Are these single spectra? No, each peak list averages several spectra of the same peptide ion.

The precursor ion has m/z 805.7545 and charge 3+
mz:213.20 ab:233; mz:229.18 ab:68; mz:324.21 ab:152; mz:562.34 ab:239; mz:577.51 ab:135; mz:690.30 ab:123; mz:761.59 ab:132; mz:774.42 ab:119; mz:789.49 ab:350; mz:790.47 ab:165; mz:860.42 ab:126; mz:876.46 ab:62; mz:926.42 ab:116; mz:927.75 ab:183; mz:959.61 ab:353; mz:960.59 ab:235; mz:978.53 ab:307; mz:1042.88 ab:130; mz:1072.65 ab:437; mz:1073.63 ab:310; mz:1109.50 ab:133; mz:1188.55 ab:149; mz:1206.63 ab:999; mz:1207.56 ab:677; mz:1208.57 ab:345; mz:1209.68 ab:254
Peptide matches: {"LVAHDGPVLGLHPMFGPDSGSLAK": "high"}
Mods: none
Share of listed intensity explained: 80%
Protein match: T-protein (tyrA, P07023)
Protein positions: 186-209
Taxon: Escherichia coli
Matched peaks: 1206.63 is y12, 1207.56 is y12 13C, 1072.65 is b11, 959.61 is b10, 789.49 is b8, 1073.63 is b11 13C, 978.53 is y10, 562.34 is y6, 960.59 is b10 13C, 213.20 is b2, 927.75 is b18^2, 790.47 is b8 13C, 1188.55 is y12-H2O, 1109.50 is y11, 1042.88 is b21^2, 690.30 is b7, 774.42 is y8, 229.18 is y5-H2O^2

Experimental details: The sample originates from Escherichia coli. These are HCD spectra. The fragment scans are low resolution (about ±0.5 m/z).